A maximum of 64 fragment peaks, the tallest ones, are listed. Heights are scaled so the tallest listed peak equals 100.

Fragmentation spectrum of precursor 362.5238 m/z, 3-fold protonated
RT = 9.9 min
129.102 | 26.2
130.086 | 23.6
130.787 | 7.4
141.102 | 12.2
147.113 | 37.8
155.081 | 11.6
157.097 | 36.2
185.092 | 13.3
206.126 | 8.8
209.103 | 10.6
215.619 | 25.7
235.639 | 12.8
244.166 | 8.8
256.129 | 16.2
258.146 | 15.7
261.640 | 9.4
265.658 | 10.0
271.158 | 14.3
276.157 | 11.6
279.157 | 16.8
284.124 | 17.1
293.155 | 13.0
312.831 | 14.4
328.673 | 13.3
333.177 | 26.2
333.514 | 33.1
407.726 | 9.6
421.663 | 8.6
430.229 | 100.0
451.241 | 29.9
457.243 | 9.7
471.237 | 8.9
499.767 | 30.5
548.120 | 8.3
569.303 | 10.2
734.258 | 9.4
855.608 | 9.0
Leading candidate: SPSK(+57.02)QAPGEK (90%)
Modified residues: carbamidomethylation on K4 | Elemental formula: C45H76N14O17 | Calculated mass: 1084.5513 Da | Bonds covered: 9 of 9 | Observed mass: 1084.550 Da | Stretches of unproven order: none
Explained peaks:
ion	m/z
y1	147.113
y2	276.157
y3	333.177
y4	430.229
y4^2	215.619
y7^2	407.726
y8^2	451.241
y9^2	499.767
y9^3	333.514
b2	185.092
b4	457.243
b5^2	293.155
b6^2	328.673
y1-H2O	129.102
y1-NH3	130.086
y2-H2O	258.146
a2	157.097
internal PG	155.081
internal PGE	284.124
internal PSK(+57.02)QA	569.303

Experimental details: The proteins were cleaved with trypsin. Fragmentation: HCD; instrument: Orbitrap Exploris 480.